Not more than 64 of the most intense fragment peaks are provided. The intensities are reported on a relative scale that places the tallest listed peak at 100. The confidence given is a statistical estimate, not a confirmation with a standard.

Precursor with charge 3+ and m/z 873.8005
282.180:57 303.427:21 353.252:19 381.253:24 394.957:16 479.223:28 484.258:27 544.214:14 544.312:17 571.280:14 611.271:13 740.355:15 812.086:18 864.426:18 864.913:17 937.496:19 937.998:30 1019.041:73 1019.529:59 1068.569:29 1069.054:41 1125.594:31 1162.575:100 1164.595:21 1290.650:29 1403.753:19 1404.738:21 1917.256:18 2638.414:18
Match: MAPALVYGNTVVIKPATETAITC[Carbamidomethyl]AK, probability 0.90
Mods: carbamidomethylation on C23; Bond coverage: 7 of 24; Source protein: 2,5-dioxovalerate dehydrogenase (Alpha-ketoglutaric semialdehyde dehydrogenase) (BATR1942_19880, A0ABM5M3S3); Protein positions: 167-191; Observed mass: 2618.380 Da
Assignments: 479.22: y_4+, 1162.58: y_11+, 1290.65: y_12+, 1403.75: y_13+, 937.50: y_18++, 1019.04: y_19++, 1068.57: y_20++, 484.26: b_5+, 282.18: internal PAL, 544.31: internal PALVY, 938.00: y_18++ iso1

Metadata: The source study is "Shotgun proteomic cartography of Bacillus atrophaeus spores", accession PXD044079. Sample species: Bacillus atrophaeus ATCC 9372. Shotgun proteomics was used to catalogue the proteome of Bacillus atrophaeus spores, a biological indicator used to test decontamination procedures. Four spore protein samples were analysed. Conditions of this sample: strain: ATCC 9372; material: spores; extract: SDS-PAGE single band, trypsin digest. Cleavage enzyme: trypsin. MS/MS acquired on Q Exactive HF.